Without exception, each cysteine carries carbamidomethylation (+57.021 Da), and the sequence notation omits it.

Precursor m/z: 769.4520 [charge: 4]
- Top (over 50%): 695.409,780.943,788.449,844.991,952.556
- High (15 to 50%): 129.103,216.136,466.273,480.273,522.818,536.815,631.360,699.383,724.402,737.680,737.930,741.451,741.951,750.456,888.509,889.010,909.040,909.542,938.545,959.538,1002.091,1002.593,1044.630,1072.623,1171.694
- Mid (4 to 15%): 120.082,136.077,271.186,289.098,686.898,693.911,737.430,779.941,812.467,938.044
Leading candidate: AVKREDLFIVSKLWPTFFERPLVRK 90%
Modified residues: none
Molecular formula: C147H232N38O34
Theoretical neutral mass: 3073.7593 Da
Cleavages seen: 10 of 24
Protein match: Aldo-keto reductase family 1 member B10 (AKR1B10, O60218)
Residues whose order the peaks leave open: A1-D6, P15-F17, F18-K25
Interpreted peaks:
| m/z | ion |
|---|---|
| 120.082 | F immonium |
| 129.103 | y1-H2O |
| 216.136 | internal-SK |
| 480.273 | b8^2+ |
| 522.818 | y8^2+ |
| 536.815 | b9^2+ |
| 686.898 | y11-NH3^2+ |
| 693.911 | b12^2+ |
| 695.409 | y11^2+ |
| 699.383 | b6 |
| 741.451 | b13-H2O^2+ |
| 741.951 | b13-H2O^2+ iso1 |
| 750.456 | b13^2+ |
| 779.941 | y12-NH3^2+ |
| 788.449 | y12^2+ |
| 812.467 | b7 |
| 844.991 | y13^2+ |
| 909.040 | y14^2+ |
| 909.542 | y14^2+ iso1 |
| 952.556 | y15^2+ |
| 959.538 | b8 |
| 1002.091 | y16^2+ |
| 1002.593 | y16^2+ iso1 |
| 1044.630 | y8 |
| 1072.623 | b9 |
| 1171.694 | b10 |

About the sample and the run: Origin (species): Homo sapiens. Digestion enzyme: trypsin. The method of fragmentation was HCD.